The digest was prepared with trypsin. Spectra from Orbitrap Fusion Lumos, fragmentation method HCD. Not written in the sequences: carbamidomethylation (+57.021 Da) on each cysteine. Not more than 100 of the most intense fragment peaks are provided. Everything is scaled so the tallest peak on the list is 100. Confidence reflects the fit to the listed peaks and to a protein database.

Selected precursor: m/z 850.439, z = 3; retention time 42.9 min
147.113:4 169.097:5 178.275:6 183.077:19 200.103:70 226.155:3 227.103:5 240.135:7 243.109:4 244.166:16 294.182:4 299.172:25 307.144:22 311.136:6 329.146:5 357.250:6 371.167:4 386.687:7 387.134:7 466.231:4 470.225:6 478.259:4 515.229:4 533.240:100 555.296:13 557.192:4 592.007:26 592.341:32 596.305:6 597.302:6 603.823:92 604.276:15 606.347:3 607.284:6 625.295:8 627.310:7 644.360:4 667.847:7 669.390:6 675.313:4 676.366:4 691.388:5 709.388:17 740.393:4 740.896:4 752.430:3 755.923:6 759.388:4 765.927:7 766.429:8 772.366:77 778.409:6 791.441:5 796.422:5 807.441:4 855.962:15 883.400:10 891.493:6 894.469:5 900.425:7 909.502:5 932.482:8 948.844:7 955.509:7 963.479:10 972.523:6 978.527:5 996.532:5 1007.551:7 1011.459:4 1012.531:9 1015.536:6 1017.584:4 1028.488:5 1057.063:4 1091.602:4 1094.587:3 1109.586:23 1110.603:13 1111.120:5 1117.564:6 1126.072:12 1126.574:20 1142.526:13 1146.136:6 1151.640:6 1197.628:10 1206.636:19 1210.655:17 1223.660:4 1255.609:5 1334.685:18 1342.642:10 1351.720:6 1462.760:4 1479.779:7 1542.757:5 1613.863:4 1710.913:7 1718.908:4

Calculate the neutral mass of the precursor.
Applying (m/z − 1.00728) × 3 yields 2548.295 Da.

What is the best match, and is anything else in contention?
AQVPGSSPGLLSLSLNQQPAAPECK (confidence 0.99)

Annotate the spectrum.
y1 147.113
int. PA 169.097
b2-NH3 183.077
b2 200.103
int. PE 227.103
int. PAA 240.135
int. NQ 243.109
b3 299.172
y2 307.144
int. PGSS 329.146
int. NQQ 371.167
y7++ 386.687
int. PEC 387.134
int. PAAPE 466.231
y4-H2O 515.229
y4 533.240
y5 604.276
b7 627.310
y6 675.313
y7 772.366
y8-NH3 883.400
b10 894.469
y8 900.425
b11 1007.551
y9-NH3 1011.459
y9 1028.488
b12 1094.587
y22-NH3++ 1117.564
y22++ 1126.072
y22++ isotope 1126.574
y10 1142.526
y11 1255.609
y12 1342.642
y14 1542.757

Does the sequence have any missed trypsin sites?
No missed cleavages.